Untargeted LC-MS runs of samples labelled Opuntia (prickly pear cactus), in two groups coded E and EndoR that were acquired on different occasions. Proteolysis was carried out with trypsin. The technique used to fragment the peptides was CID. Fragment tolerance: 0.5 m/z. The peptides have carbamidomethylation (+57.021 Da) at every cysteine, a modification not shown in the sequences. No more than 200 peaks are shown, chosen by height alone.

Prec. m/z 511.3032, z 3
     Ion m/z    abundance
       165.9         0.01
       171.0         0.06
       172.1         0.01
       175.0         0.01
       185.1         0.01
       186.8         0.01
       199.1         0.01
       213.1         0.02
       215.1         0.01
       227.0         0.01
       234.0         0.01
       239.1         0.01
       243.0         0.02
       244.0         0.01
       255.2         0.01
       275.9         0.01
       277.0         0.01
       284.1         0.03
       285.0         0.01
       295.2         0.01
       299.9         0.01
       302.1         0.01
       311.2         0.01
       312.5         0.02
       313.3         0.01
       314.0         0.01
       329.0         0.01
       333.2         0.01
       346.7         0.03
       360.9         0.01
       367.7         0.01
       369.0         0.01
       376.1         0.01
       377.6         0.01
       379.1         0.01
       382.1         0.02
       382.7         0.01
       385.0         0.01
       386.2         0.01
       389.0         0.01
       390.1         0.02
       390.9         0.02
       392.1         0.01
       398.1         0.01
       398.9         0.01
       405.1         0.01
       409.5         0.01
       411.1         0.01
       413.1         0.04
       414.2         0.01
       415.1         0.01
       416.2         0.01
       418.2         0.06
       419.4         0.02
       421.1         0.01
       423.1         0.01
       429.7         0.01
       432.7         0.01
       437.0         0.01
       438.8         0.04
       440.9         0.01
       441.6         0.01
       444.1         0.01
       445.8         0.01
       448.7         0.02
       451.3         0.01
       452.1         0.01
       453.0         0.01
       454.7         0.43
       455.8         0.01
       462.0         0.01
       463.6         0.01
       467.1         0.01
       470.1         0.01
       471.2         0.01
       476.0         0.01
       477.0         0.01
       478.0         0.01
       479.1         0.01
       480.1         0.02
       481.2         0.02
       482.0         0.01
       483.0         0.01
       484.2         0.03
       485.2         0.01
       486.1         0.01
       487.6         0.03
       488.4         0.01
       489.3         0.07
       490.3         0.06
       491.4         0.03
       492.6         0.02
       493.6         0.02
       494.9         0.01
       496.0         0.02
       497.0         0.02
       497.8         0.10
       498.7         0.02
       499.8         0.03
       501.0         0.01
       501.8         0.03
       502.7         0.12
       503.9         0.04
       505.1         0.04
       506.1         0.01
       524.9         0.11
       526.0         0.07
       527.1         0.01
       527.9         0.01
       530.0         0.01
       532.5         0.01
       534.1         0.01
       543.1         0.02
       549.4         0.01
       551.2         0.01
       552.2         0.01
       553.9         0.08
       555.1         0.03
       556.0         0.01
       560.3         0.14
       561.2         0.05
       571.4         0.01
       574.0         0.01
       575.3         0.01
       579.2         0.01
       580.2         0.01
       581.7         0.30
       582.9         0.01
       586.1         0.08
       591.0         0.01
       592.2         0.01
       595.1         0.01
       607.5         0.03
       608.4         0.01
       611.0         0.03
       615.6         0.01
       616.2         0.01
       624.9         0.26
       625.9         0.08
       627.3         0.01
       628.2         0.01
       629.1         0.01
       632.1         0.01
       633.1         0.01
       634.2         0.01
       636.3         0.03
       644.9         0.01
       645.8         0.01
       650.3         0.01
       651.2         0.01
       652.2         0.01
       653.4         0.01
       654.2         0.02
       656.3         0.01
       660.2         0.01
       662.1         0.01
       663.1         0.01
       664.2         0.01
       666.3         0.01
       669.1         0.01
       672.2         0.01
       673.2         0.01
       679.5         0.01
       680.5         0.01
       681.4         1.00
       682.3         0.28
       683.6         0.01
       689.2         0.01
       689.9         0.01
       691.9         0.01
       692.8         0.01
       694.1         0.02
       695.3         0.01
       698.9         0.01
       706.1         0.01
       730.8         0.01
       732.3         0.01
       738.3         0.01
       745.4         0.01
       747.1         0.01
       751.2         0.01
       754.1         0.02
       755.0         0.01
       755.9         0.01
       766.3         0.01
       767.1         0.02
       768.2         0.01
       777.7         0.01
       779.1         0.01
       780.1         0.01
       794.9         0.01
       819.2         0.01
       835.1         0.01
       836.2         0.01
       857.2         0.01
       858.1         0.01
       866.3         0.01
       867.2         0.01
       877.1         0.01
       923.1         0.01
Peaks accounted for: 171.0 b2; 284.1 b3; 346.7 y6++; 413.1 b4; 414.2 b4 isotope; 438.8 y8++; 454.7 y13+++; 484.2 b5; 489.3 y9++; 524.9 y10++; 560.3 y11++; 624.9 y12++; 681.4 y13++
Sequence: AVLEAATIAGLHPLR (0.99)
Chemical formula: C69H118N20O19
Theoretical neutral mass: 1530.8882 Da
Precursor error: -0.3 ppm
Share of listed intensity explained: 43%
Cleavages seen: 7 of 14
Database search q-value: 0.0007
Measured neutral mass: 1530.888 Da